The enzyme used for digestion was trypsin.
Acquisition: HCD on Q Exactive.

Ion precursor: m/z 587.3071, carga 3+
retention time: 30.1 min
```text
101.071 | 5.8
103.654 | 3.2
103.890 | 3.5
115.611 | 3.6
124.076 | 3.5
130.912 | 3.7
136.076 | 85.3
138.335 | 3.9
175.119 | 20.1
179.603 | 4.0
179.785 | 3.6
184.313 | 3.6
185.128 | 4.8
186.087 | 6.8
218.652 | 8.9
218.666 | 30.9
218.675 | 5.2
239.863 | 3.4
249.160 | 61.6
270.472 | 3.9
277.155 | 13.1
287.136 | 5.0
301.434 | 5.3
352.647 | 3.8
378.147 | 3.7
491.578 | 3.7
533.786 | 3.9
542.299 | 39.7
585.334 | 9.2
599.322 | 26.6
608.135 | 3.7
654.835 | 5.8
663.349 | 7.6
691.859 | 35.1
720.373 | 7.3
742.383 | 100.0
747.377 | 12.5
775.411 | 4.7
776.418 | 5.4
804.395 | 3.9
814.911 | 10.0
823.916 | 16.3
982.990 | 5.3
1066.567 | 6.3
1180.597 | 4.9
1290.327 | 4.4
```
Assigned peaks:
101.071,imm(Q)
136.076,imm(Y)
175.119,y1
185.128,LA internal
186.087,GQ internal
249.160,a2
277.155,b2
287.136,y2-NH3
533.786,y10-NH3^2
542.299,y10^2
585.334,y5
599.322,y11^2
654.835,y12-NH3^2
663.349,y12^2
691.859,y13^2
720.373,b14-NH3^2
742.383,y14^2
814.911,y15-H2O^2
823.916,y15^2
1066.567,y10-NH3
1180.597,y11-NH3
Assignment: LYTGQNPASSRPLAER [0.99]
Mods: none | Elemental formula: C75H122N24O25 | Calculated monoisotopic mass: 1758.9013 Da | Intensity explained: 77% | Bond coverage: 8 of 15 | Stretches of unproven order: P7-R11, P12-E15